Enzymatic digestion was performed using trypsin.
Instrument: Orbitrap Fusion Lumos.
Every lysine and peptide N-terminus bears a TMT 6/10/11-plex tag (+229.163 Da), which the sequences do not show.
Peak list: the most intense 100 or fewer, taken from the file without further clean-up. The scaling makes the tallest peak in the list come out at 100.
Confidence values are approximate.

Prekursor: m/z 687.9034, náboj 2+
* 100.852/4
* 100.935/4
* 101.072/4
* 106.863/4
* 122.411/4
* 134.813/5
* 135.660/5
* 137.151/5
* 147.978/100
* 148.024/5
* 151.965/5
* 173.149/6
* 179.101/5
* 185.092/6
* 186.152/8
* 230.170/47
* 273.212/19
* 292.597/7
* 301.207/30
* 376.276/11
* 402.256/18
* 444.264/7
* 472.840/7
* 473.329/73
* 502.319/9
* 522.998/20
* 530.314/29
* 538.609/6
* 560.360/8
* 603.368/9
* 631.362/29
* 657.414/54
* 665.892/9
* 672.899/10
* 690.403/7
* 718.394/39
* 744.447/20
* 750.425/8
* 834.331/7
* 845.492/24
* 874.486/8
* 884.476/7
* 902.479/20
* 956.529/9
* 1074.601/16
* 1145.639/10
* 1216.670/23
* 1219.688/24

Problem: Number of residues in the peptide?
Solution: Its length is 9 residues.

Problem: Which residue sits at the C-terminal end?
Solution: Lysine (K).

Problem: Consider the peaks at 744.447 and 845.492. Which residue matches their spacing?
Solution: A gap of 101.045 fits threonine (T), residue mass 101.048.

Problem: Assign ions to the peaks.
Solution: 376.28 is y1 +K; 473.33 is y2 +P; 560.36 is y3 +S; 657.41 is y4 +P; 744.45 is y5 +S; 845.49 is y6 +T; 1074.60 is y8 +TQ; 301.21 is b1 +A; 402.26 is b2 +T; 530.31 is b3 +Q; 631.36 is b4 +T; 718.39 is b5 +S; 902.48 is b7 +PS; 956.53 is y7-NH3; 884.48 is b7-H2O; 273.21 is a1; 502.32 is a3; 603.37 is a4; 690.40 is a5; 874.49 is a7; 185.09 is SP internal; 101.07 is immonium Q; 230.17 is intact tag

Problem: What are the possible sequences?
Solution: {"ATQTSPSPK": 0.99}